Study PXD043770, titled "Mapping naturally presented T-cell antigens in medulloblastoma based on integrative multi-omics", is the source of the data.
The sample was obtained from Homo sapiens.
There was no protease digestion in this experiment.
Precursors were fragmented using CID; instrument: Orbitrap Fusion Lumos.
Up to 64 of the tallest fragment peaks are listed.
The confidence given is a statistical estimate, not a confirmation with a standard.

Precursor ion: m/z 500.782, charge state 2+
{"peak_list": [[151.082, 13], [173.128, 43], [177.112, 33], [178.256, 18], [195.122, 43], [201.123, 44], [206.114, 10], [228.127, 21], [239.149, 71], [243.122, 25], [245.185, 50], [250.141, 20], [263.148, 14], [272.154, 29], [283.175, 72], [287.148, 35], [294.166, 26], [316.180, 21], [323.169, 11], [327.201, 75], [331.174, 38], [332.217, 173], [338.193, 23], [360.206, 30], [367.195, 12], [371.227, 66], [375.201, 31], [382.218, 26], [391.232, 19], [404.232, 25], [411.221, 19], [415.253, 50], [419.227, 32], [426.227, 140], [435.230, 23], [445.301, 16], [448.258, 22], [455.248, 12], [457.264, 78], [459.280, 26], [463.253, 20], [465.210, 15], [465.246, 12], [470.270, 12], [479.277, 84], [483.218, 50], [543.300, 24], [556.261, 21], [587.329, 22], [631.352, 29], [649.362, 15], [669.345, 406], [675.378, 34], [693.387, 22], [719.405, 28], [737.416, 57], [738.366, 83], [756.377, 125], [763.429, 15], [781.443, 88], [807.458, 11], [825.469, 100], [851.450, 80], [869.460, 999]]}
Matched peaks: 173.128: IS-CO internal, 201.123: IS internal, 245.185: y2+, 332.217: y3+, 445.301: y4+, 556.261: b5+, 669.345: b6+, 738.366: b7-H2O+, 756.377: b7+, 851.450: b8-H2O+, 869.460: b8+
Rank 1: LPTEDISLL (prob. 98%)
Elemental formula: C45H77N9O16 | Theoretical neutral mass: 999.5488 Da | Observed mass: 999.549 Da